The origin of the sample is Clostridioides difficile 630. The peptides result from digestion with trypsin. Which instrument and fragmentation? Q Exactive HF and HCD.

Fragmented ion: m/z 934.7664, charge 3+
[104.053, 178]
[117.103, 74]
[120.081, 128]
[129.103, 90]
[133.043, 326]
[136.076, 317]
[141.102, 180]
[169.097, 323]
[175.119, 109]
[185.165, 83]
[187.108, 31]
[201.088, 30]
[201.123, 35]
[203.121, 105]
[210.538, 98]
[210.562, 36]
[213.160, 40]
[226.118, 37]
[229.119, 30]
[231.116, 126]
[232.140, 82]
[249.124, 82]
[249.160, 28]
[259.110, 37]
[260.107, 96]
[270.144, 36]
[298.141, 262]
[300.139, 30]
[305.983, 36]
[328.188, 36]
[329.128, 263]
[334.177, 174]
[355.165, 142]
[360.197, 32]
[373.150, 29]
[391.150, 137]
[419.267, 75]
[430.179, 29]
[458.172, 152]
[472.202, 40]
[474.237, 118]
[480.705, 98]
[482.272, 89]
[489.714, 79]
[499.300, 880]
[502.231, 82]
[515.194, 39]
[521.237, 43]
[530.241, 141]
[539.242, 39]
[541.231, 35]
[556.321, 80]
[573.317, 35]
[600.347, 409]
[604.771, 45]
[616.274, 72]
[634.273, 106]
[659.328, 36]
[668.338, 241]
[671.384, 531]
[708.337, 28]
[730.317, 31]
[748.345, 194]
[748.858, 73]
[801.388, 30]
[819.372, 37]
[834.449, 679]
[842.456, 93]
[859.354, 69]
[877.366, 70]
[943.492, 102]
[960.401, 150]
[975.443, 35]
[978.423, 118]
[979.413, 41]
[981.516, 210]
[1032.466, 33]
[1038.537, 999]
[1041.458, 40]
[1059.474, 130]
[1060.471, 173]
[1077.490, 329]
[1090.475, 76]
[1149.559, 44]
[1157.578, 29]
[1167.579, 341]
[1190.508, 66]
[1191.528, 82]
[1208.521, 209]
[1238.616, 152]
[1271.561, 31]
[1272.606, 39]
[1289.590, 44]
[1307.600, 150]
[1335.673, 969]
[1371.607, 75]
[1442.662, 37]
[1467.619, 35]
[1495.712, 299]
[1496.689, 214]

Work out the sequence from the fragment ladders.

Given a precursor m/z of 934.7664 and a charge of 3+, the neutral mass equals 2801.277 Da.

Stepping through the y ions from the C-terminus, beginning from water plus a proton (19.018):
y1 175.119: +156.101 = R
y2 232.140: +57.021 = G
y ion 499.300: +267.160 = a stretch of undetermined residues
y ion 600.347: +101.047 = T
y ion 671.384: +71.037 = A
y ion 834.449: +163.065 = Y
y ion 981.516: +147.067 = F
y ion 1038.537: +57.021 = G
y ion 1167.579: +129.042 = E
y ion 1238.616: +71.037 = A
y ion 1335.673: +97.057 = P
y ion 1495.712: +160.039 = C(+57.02)
From the end of the y ladder to the whole peptide (MH+): 1306.57 = a stretch of undetermined residues

Reading the b ions from the N-terminus, with a proton (1.007) as the start:
b ion 634.273: +633.266 = a stretch of undetermined residues
b ion 877.366: +243.093 = possibly D + Q, or E + N, or G + W
b ion 978.423: +101.057 = T
b ion 1077.490: +99.067 = V
b ion 1208.521: +131.031 = M
b ion 1307.600: +99.079 = V
b ion 1467.619: +160.019 = C(+57.02)

Putting the steps together: {633.266}{243.093}TVMVC[Carbamidomethyl]PAEGFYAT{267.160}GR. This is not a full sequence.

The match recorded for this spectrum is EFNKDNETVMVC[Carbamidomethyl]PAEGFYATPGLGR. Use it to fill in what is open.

633.266: EFNKD, 633.276 by calculation
243.093: NE, 243.086 by calculation
267.160: PGL, 267.158 by calculation
Its calculated mass is 2801.279 Da, and the precursor gives 2801.277.

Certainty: 99%
What each peak is: y10 at 1038.537; y13 at 1335.673; y5 at 499.300; y8 at 834.449; y7 at 671.384; y6 at 600.347; y11 at 1167.579; b9 at 1077.490; imm C(cam) at 133.043; int(PA) at 169.097; imm Y at 136.076; y14 at 1495.712; int(C[Carbamidomethyl]PA) at 329.128; int(PAE) at 298.141; y13++ at 668.338; y9 at 981.516; b10 at 1208.521; y14++ at 748.345; int(PA-CO) at 141.102; imm M at 104.053; b9-NH3 at 1060.471; int(C[Carbamidomethyl]PAE) at 458.172; y12 at 1238.616; b8-H2O at 960.401; b11 at 1307.600; b9-H2O++ at 530.241; int(MVC[Carbamidomethyl]) at 391.150; b9-H2O at 1059.474; imm F at 120.081; int(VM) at 231.116; b8 at 978.423; y1 at 175.119; b5 at 634.273; int(VM-CO) at 203.121; b8-H2O++ at 480.705; int(VC[Carbamidomethyl]) at 260.107; y5-NH3 at 482.272; b4-NH3 at 502.231; y2 at 232.140; a2 at 249.124; b8++ at 489.714; b5-H2O at 616.274; b7 at 877.366; b7-H2O at 859.354; b10-H2O at 1190.508; b10++ at 604.771; b11-H2O at 1289.590; y11-H2O at 1149.559; b9++ at 539.242; b2-H2O at 259.110; int(ATP) at 270.144; y13-H2O++ at 659.328; b12 at 1467.619; int(TV) at 201.123; b6-H2O at 730.317; int(AE) at 201.088; b3-H2O at 373.150; b7-H2O++ at 430.179